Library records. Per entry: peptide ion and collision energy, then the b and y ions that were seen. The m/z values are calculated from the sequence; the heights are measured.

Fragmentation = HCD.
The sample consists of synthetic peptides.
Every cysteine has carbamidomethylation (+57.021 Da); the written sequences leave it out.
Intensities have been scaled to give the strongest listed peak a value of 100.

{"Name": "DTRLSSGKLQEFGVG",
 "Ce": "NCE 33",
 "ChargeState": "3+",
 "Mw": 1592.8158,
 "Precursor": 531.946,
 "mass": [175.108,217.082,232.129,287.153,373.183,379.198,423.227,479.769,486.267,511.269,543.799,573.299,608.320,660.331,681.854,689.378,710.365,717.353,759.899,845.448,958.532,1086.590],
 "y": [56,15,7,4,25,5,6,10,27,3,27,38,100,26,15,9,96,29,6,17,8,4],
 "label": ["y2","b2","y3","b5++","b3","y4","b8++","b9++","b4","y10++","b10++","b5","b11++","b6","b12++","y13++","b13++","b7","b14++","b8","b9","b10"]}

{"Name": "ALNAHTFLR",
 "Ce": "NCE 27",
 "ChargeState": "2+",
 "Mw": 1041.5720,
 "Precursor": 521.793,
 "mass": [175.119,185.128,288.203,299.171,337.193,370.208,372.711,429.733,435.271,486.275,507.267,536.319,608.315,673.378,744.415,755.383,858.458,868.468],
 "y": [22,28,7,39,21,11,15,100,12,45,14,62,7,81,49,3,90,5],
 "label": ["y1","b2","y2","b3","y5++","b4","y6++","y7++","y3","y8++","b5","y4","b6","y5","y6","b7","y7","b8"]}

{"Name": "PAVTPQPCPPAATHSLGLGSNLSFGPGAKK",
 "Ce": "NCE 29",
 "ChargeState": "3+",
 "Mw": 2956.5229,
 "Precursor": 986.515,
 "mass": [169.097,268.166,369.213,500.319,557.341,594.325,704.409,756.867,766.925,791.441,835.455,851.408,898.462,1054.068,1105.600,1162.621,1182.610,1187.588,1229.613,1246.639,1278.139,1295.166,1332.727,1345.690,1445.811,1532.843,1669.902,1770.950],
 "y": [50,48,58,6,13,15,4,4,4,8,4,6,4,58,4,17,100,6,4,4,10,92,13,17,10,6,6,4],
 "label": ["b2","b3","b4","y5","y6","b6","y7","b15++","y16++","y8","y17++","b8","b18++","y22++","y11","y12","y24++","b12","b25++","y25++","b26++","y26++","y14","y27++","y15","y16","y17","y18"]}

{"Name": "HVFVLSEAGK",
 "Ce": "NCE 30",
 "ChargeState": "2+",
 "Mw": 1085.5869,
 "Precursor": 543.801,
 "mass": [147.113,204.134,237.135,275.171,384.203,404.214,483.271,491.246,596.355,604.330,703.398,812.430,850.467,883.467,940.489,949.535],
 "y": [19,14,68,17,8,4,9,14,6,15,12,6,100,4,2,23],
 "label": ["y1","y2","b2","y3","b3","y4","b4","y5","b5","y6","y7","b7","y8","b8","b9","y9"]}

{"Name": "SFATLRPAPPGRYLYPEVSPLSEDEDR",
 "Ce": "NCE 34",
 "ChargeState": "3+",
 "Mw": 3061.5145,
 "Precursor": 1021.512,
 "mass": [175.119,235.108,290.146,306.145,407.193,419.188,471.264,534.215,626.352,676.378,707.883,750.290,764.425,844.468,845.957,863.374,959.005,960.427,1008.539,1038.573,1047.459,1052.055,1110.034,1145.553,1146.527,1157.123,1194.079,1265.160,1275.570,1322.674,1372.623,1387.195,1444.709,1535.686],
 "y": [100,28,53,19,19,81,3,22,28,38,6,9,9,22,16,3,34,28,9,12,25,16,12,3,19,6,53,6,6,31,41,6,19,6],
 "label": ["y1","b2","y2","b3","b4","y3","b9++","y4","b12++","b6","b13++","y6","b14++","b8","b15++","y7","b17++","y8","b18++","b10","y9","b19++","y19++","y20++","y10","b21++","y21++","b23++","y11","b24++","y12","b25++","b26++","y13"]}

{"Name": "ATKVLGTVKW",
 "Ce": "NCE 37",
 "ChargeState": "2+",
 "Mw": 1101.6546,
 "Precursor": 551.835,
 "mass": [173.092,205.097,301.187,333.192,400.255,432.261,449.790,465.792,513.340,516.316,590.330,671.409,703.414,770.477,802.482,898.572,930.577,1031.625],
 "y": [15,35,20,100,71,13,2,11,15,3,29,13,44,7,31,1,12,2],
 "label": ["b2","y1","b3","y2","b4","y3","b9++","y8++","b5","y9++","y5","b7","y6","b8","y7","b9","y8","y9"]}

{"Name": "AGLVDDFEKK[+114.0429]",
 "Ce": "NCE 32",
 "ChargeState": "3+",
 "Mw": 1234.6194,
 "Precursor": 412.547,
 "mass": [129.066,242.150,261.156,333.184,341.218,389.251,448.211,497.746,518.293,554.288,571.272,665.362,780.389,895.416,994.484],
 "y": [45,46,34,2,4,88,3,4,40,3,1,49,57,100,19],
 "label": ["b2","b3","y1","y4++","b4","y2","y6++","y7++","y3","y8++","b6","y4","y5","y6","y7"]}

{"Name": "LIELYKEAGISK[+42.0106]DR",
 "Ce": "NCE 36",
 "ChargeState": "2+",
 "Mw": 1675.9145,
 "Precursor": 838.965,
 "mass": [175.119,227.175,290.146,356.218,460.251,469.302,523.285,547.283,604.817,632.365,660.367,661.359,717.389,725.880,788.426,889.503,917.469,1045.564,1208.627,1321.711,1450.754],
 "y": [41,79,3,79,7,10,9,20,2,1,9,3,53,2,78,6,100,77,71,23,21],
 "label": ["y1","b2","y2","b3","y3","b4","y9++","y4","y10++","b5","y5","y11++","y6","y12++","y7","b7","y8","y9","y10","y11","y12"]}